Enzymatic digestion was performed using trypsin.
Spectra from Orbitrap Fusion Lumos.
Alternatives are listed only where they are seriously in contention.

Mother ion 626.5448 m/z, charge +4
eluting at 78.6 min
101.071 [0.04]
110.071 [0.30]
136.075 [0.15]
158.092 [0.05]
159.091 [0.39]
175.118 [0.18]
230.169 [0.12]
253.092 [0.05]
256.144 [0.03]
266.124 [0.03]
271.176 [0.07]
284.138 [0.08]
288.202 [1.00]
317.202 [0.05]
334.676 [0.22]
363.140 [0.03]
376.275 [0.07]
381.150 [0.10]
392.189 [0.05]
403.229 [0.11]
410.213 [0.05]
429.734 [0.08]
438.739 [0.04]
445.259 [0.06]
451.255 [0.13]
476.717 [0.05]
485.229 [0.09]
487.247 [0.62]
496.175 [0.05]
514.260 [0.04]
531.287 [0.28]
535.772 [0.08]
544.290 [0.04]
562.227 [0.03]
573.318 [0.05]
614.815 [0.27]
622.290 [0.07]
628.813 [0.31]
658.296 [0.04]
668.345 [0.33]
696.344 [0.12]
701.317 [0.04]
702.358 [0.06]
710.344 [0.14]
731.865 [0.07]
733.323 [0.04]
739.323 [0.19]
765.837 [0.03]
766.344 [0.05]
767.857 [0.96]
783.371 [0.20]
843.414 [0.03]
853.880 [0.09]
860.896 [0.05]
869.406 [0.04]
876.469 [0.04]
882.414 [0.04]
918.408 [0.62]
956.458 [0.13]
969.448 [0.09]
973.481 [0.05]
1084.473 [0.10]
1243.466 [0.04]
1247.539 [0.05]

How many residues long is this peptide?
Its length is 17 residues.

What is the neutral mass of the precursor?
2502.150 Da, the result of (m/z minus 1.00728) times 4.

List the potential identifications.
{"[+229.1629]-SQQERDPWYDWDHQDLR": "99%"}

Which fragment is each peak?
y2 = 288.202; b10^2 = 767.857; b12^2 = 918.408; b6^2 = 487.247; imm(W) = 159.091; y5 = 668.345; b8^2 = 628.813; imm(H) = 110.071; y4 = 531.287; y5^2 = 334.676; y6 = 783.371; b15^3 = 739.323; y1 = 175.118; imm(Y) = 136.075; b9^2 = 710.344; b6-NH3 = 956.458; whole tag = 230.169; y3 = 403.229; internal-DHQ = 381.150; y8 = 1084.473; y7 = 969.448; y7^2 = 485.229; b5^2 = 429.734; internal-PW = 284.138; b7^2 = 535.772; precursor-NH3^4 = 622.290; y2-NH3 = 271.176; b4 = 702.358; b2 = 445.259; y6^2 = 392.189; b6 = 973.481; b1 = 317.202; b3 = 573.318; y7-NH3^2 = 476.717; y1-NH3 = 158.092; b11^2 = 860.896; internal-DHQD = 496.175; y6-NH3 = 766.344; y9 = 1247.539; internal-DH = 253.092; b13^3 = 658.296; y4-NH3 = 514.260; imm(Q) = 101.071; internal-DPWY = 562.227; y11^2 = 765.837; internal-PW-CO = 256.144; internal-HQ = 266.124

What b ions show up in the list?
b1, b2, b3, b4, b5, b6, b7, b8, b9, b10, b11, b12, b13 and b15.